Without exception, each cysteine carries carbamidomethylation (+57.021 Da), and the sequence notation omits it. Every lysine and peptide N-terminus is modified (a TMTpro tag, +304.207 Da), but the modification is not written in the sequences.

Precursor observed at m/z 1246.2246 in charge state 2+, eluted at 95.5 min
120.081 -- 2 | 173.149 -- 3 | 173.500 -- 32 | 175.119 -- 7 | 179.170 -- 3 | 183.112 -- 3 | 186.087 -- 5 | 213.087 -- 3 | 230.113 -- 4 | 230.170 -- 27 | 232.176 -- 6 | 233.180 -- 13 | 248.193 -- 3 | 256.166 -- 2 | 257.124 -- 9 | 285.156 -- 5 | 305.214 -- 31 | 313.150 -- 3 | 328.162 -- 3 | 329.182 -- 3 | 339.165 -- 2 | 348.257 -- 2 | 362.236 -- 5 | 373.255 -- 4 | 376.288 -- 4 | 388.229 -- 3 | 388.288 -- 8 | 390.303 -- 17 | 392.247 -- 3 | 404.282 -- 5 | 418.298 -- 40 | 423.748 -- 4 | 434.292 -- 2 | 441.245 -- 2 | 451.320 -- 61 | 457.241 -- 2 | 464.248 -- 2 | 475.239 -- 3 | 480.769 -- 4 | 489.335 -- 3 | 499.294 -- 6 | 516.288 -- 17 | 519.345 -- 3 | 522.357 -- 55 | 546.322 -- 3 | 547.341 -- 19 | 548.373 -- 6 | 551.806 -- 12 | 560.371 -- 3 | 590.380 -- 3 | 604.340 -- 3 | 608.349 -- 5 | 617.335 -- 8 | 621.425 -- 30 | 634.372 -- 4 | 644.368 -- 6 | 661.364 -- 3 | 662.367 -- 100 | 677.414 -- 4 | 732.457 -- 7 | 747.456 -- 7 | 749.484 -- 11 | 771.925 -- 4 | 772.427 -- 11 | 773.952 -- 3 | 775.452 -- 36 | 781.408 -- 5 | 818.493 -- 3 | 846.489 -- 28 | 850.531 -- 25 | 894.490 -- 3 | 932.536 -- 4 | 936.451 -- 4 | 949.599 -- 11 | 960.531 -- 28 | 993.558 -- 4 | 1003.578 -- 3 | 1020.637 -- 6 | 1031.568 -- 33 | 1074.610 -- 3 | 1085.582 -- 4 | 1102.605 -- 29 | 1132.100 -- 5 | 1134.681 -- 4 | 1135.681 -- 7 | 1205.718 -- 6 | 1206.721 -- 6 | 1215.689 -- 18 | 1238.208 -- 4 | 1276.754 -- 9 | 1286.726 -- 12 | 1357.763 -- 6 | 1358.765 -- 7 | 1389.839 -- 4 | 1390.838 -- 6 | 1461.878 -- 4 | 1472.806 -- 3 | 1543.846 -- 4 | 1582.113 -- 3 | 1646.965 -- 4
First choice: LEDIANAALAANAVTQVAK
Conf.: very strong, 99%
Other contenders: none in contention
Elemental formula: C97[13C]14H189N25[15N]4O34; Error: +1.8 ppm; Share of listed intensity explained: 70%; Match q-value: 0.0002; Neutral mass: 2490.435 Da
Fragment ions:
ion	m/z
internal AN	186.09
internal TQ	230.11
internal AAL	256.17
internal ANA	257.12
internal NAV	285.16
tag ion	305.21
internal ANAA	328.16
internal VTQ	329.18
a1+	390.30
b1+	418.30
y1-NH3+	434.29
y1+	451.32
a2+	519.35
y2+	522.36
b2+	547.34
y3+	621.43
a3+	634.37
b3+	662.37
y4-NH3+	732.46
a4+	747.46
y4+	749.48
b4+	775.45
a5+	818.49
b5+	846.49
y5+	850.53
a6+	932.54
y6+	949.60
b6+	960.53
a7+	1003.58
y7+	1020.64
b7+	1031.57
a8+	1074.61
b8-NH3+	1085.58
b8+	1102.61
y8+	1134.68
y9+	1205.72
y9+ M+1	1206.72
b9+	1215.69
y10+	1276.75
b10+	1286.73
b11+	1357.76
b11+ M+1	1358.77
y11+	1389.84
y11+ M+1	1390.84

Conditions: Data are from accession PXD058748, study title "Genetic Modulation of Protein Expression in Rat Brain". organism=Rattus norvegicus. Sample details: material: whole brain. The digest was prepared with trypsin. Run on Orbitrap Fusion, fragmented with HCD.